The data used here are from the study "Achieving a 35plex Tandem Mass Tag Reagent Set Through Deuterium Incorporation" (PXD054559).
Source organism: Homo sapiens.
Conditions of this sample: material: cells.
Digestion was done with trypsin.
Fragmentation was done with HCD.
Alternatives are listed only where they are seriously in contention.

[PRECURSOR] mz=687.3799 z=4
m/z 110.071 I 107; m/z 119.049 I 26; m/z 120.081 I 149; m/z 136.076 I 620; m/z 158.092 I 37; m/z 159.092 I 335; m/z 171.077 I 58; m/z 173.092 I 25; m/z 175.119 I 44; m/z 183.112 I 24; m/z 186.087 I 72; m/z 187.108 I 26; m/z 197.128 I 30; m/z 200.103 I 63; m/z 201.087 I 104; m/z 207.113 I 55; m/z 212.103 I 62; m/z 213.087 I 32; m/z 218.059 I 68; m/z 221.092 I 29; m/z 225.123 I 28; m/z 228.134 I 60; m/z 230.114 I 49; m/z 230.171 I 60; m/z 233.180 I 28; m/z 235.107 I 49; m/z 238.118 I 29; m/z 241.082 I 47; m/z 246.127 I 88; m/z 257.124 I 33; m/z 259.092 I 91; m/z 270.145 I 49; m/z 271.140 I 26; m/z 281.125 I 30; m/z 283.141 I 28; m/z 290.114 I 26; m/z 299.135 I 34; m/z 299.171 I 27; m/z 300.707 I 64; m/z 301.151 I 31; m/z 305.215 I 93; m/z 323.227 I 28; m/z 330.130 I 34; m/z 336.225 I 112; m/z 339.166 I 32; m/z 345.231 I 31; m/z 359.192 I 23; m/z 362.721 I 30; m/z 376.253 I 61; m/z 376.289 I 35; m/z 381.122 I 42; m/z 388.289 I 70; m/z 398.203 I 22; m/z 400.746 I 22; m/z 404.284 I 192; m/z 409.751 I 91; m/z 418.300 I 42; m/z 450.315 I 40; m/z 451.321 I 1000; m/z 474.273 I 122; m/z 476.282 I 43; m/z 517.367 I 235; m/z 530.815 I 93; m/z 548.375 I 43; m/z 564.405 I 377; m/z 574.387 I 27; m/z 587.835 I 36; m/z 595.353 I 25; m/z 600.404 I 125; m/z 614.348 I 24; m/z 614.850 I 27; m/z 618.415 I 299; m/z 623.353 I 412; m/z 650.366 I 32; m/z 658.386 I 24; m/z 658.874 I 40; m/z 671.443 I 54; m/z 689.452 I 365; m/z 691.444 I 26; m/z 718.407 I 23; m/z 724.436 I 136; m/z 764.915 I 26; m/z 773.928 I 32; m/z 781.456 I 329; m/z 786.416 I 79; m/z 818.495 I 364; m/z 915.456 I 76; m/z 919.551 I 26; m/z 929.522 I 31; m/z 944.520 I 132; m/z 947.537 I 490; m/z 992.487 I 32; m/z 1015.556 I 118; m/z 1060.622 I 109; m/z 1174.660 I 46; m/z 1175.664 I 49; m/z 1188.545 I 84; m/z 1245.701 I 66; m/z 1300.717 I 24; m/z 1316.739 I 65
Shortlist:
1. [TMTpro]-VLTAEELNAAQTSVAYGC[Carbamidomethyl]IK[TMTpro] 0.99
Modifications: a TMTpro tag on the N-terminus, carbamidomethylation on C18 and a TMTpro tag on K20
Elemental formula: C108[13C]14H202N26[15N]4O38S
Theoretical neutral mass: 2745.4868 Da
Intensity explained: 67%
Cleavages seen: 16 of 19
Species: Homo sapiens
Residues the ladder does not order: Q11-V14
Fragment ions:
451.321: y1
564.405: y2
724.436: y3
362.721: y3(2+)
781.456: y4
944.520: y5
1015.556: y6
404.284: b1
517.367: b2
618.415: b3
689.452: b4
818.495: b5
947.537: b6
1060.622: b7
1174.660: b8
1245.701: b9
1316.739: b10
600.404: b3-H2O
671.443: b4-H2O
929.522: b6-H2O
376.289: a1
158.092: internal-NA-CO
173.092: internal-TA
186.087: internal-NA
187.108: internal-SV
200.103: internal-AQ
201.087: internal-AE
207.113: internal-AY-CO
212.103: internal-QT-H2O
218.059: internal-GC[Carbamidomethyl]
221.092: internal-YG
228.134: internal-LN
230.114: internal-QT
235.107: internal-AY
241.082: internal-EE-H2O
257.124: internal-NAA
259.092: internal-EE
271.140: internal-AAQ
283.141: internal-AQT-H2O
299.171: internal-LNA
301.151: internal-AQT
330.130: internal-AEE
359.192: internal-TSVA
381.122: internal-YGC[Carbamidomethyl]
136.076: imm Y
305.215: cleaved tag
1175.664: b8+i